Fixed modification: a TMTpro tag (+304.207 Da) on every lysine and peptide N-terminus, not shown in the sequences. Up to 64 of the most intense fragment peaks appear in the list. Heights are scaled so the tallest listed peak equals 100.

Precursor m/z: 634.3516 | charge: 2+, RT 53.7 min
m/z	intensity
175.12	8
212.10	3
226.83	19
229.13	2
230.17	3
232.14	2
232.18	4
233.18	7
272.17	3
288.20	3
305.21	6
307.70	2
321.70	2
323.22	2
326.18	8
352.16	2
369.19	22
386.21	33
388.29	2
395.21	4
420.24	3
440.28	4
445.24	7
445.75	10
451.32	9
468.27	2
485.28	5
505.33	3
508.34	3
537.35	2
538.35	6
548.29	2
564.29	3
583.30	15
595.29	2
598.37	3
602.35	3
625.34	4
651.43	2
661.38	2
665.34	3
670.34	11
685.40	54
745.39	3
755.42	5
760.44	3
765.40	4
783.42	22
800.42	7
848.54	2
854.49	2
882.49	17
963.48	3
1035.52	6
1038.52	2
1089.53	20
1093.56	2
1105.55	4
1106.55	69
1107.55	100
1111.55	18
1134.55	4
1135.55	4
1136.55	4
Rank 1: YDSIVPGGR
ID confidence: 0.99
Formula: C50[13C]7H91N13[15N]2O17
Monoisotopic mass: 1266.6893 Da
Error: -0.5 ppm
Bond coverage: 7 of 8
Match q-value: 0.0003
Order not fixed by the main ion series: P6-G7
Interpreted peaks:
175.12	8	y1
212.10	3	int(PGG)
226.83	19	?
229.13	2	?
230.17	3	?
232.14	2	y2
232.18	4	?
233.18	7	?
272.17	3	?
288.20	3	?
305.21	6	cleaved tag
307.70	2	?
321.70	2	?
323.22	2	?
326.18	8	?
352.16	2	?
369.19	22	y4-NH3
386.21	33	y4
388.29	2	?
395.21	4	?
420.24	3	?
440.28	4	a1
445.24	7	?
445.75	10	?
451.32	9	?
468.27	2	b1
485.28	5	y5
505.33	3	?
508.34	3	?
537.35	2	?
538.35	6	?
548.29	2	?
564.29	3	?
583.30	15	b2
595.29	2	?
598.37	3	y6
602.35	3	?
625.34	4	precursor-H2O²⁺
651.43	2	?
661.38	2	?
665.34	3	?
670.34	11	b3
685.40	54	y7
745.39	3	?
755.42	5	a4
760.44	3	?
765.40	4	b4-H2O
783.42	22	b4
800.42	7	y8
848.54	2	?
854.49	2	a5
882.49	17	b5
963.48	3	?
1035.52	6	?
1038.52	2	?
1089.53	20	?
1093.56	2	?
1105.55	4	?
1106.55	69	?
1107.55	100	?
1111.55	18	?
1134.55	4	?
1135.55	4	?
1136.55	4	?

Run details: The digestion used trypsin. Spectra were acquired on Orbitrap Fusion Lumos.